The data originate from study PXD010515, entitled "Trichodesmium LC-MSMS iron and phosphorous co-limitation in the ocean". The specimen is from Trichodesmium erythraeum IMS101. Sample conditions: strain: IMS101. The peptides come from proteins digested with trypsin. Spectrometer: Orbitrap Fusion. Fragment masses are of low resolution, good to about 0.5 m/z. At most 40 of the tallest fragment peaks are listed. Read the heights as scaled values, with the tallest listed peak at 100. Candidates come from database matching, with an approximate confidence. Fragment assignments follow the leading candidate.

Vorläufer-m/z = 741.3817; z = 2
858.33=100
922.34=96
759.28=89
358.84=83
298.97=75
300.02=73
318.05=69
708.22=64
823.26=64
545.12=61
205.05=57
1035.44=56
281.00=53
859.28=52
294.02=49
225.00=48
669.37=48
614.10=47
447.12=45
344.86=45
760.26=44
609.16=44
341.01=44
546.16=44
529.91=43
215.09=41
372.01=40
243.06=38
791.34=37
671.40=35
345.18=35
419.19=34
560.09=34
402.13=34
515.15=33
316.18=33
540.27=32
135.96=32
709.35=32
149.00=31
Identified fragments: 294.02 is y2, 609.16 is y5, 708.22 is y6, 823.26 is y7, 922.34 is y8, 1035.44 is y9, 205.05 is b2, 318.05 is b3, 447.12 is b4, 560.09 is b5, 709.35 is y6 isotope
ID: FGLELVDVSDLM[+15.9949]K
Confidence: 99%
Theoretical neutral mass: 1480.7483 Da | Error: +0.3 ppm | Explained intensity: 30% | Backbone bonds with an ion: 8 of 12 | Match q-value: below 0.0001 | From protein: Aspartate--tRNA(Asp/Asn) ligase (aspS, Q112K0) | Taxon: Trichodesmium erythraeum | Measured neutral mass: 1480.749 Da